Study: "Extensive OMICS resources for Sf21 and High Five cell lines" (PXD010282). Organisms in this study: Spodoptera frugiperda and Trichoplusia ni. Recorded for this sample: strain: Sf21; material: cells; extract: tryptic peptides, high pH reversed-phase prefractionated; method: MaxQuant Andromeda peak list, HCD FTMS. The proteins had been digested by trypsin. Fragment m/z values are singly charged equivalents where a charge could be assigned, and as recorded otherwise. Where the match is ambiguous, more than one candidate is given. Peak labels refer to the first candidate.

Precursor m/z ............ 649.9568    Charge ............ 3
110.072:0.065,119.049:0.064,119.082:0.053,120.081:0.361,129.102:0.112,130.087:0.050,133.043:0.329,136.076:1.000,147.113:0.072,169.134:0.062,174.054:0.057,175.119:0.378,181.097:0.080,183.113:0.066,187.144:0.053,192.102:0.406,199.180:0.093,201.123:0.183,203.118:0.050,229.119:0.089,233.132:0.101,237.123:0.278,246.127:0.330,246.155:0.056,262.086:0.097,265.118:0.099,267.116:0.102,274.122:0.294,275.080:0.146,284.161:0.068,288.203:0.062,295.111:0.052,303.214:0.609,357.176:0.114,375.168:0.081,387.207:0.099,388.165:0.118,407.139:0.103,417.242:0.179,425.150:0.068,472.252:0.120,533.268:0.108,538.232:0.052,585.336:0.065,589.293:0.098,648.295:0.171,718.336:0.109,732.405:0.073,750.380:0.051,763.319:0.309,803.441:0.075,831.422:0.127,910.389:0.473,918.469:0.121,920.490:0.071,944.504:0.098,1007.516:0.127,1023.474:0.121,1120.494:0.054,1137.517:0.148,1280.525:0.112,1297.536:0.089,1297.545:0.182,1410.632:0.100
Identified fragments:
ion	m/z
imm F	120.081
imm C(cam)	133.043
imm Y	136.076
y(1)	175.119
a(2)	237.123
int(C(+57.02)L-CO)	246.127
int(TC(+57.02))	262.086
b(2)	265.118
int(C(+57.02)L)	274.122
int(C(+57.02)N)	275.080
y(2)	303.214
int(TC(+57.02)L)	375.168
int(C(+57.02)LI)	387.207
int(IC(+57.02)N)	388.165
b(3)-H2O	407.139
b(3)	425.150
y(4)	533.268
b(4)	538.232
y(5)	648.295
y(6)	763.319
y(7)	910.389
y(8)	1023.474
y(9)-NH3	1120.494
y(9)	1137.517
y(10)-NH3	1280.525
y(10)	1297.545
y(11)	1410.632
Proposed peptide: YTC(+57.02)LIC(+57.02)NLFDDDDKR
ID confidence: 99%
Elemental formula: C82H126N22O29S2; Theoretical neutral mass: 1946.8502 Da; Error: -0.9 ppm; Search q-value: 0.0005; Order not shown by the fragments: Y1-T2